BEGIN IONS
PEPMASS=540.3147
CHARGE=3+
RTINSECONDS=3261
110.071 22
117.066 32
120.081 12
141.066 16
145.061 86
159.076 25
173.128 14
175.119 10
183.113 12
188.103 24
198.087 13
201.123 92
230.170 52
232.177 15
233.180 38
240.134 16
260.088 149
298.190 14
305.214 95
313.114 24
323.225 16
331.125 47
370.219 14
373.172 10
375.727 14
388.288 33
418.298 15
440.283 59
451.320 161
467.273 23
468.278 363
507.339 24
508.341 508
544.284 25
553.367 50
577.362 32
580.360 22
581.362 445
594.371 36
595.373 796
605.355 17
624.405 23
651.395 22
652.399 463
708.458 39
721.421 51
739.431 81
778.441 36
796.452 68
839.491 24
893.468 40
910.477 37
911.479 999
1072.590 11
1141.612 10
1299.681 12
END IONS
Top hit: (+304.21)-YIASGDISGK(+304.21)
Confidence: confident
Modifications: a TMTpro tag on the N-terminus and a TMTpro tag on K10 | Chemical formula: C60[13C]14H121N13[15N]4O22 | Theoretical neutral mass: 1617.9223 Da | Error: -0.0 ppm | Backbone bonds with an ion: 9 of 9 | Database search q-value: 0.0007 | Observed mass: 1617.922 Da
Marked peaks: 451.320 [y1+], 508.341 [y2+], 595.373 [y3+], 298.190 [y3++], 708.458 [y4+], 468.278 [b1+], 581.362 [b2+], 652.399 [b3+], 739.431 [b4+], 796.452 [b5+], 911.479 [b6+], 577.362 [y3-H2O+], 721.421 [b4-H2O+], 778.441 [b5-H2O+], 893.468 [b6-H2O+], 440.283 [a1+], 553.367 [a2+], 624.405 [a3+], 117.066 [internal-SG-CO], 141.066 [internal-AS-H2O], 145.061 [internal-SG], 159.076 [internal-AS], 173.128 [internal-IS-CO], 183.113 [internal-IS-H2O], 201.123 [internal-IS], 260.088 [internal-SGD], 331.125 [internal-ASGD], 373.172 [internal-SGDI], 305.214 [whole tag]

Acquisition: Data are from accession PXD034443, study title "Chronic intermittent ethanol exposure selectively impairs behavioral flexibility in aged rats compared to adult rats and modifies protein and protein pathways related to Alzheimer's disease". Source species: Rattus norvegicus. Sample conditions: material: hippocampus; time: aged (70 weeks old at start); tmt mix: ethanol gavage and water gavage rats; fraction: 7. Digestion: trypsin. Data were collected on Q Exactive HF.